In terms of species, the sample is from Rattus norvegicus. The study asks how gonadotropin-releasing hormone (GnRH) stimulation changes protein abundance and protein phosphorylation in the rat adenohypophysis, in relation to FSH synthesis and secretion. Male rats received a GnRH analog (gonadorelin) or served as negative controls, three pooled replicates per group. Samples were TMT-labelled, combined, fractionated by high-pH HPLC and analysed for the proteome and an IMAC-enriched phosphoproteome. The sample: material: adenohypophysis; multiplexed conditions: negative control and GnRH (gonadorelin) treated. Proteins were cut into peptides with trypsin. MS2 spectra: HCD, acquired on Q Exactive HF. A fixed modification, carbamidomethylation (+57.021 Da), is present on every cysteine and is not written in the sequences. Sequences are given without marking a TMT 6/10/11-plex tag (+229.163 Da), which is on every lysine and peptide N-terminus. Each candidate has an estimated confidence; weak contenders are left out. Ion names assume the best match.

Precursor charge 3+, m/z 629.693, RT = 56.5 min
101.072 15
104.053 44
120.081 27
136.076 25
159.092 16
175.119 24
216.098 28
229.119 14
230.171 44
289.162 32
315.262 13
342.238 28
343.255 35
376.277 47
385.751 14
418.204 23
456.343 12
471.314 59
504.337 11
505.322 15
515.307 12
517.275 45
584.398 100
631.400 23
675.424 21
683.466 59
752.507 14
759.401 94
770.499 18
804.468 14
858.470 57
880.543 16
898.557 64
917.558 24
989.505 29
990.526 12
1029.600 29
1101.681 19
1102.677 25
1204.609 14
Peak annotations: 101.07: immonium Q | 104.05: immonium M | 175.12: y1 | 216.10: SQ internal | 229.12: VE internal | 230.17: cleaved tag | 289.16: y2 | 315.26: a1 | 343.26: b1 | 418.20: y3 | 471.31: b2 | 517.28: y4 | 584.40: b3 | 683.47: b4 | 759.40: y6 | 770.50: b5 | 858.47: y7 | 880.54: b6-H2O | 898.56: b6 | 989.51: y8 | 1029.60: b7 | 1204.61: y10
Candidates:
* IQIVSQMVELVENR - 99%
PTMs: only the fixed ones; Calculated monoisotopic mass: 1886.0498 Da; Matched intensity: 70%; Cleavages seen: 12 of 13; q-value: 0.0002; Organism: Rattus norvegicus; Precursor neutral mass: 1886.057 Da; Order not fixed by the main ion series: E9-L10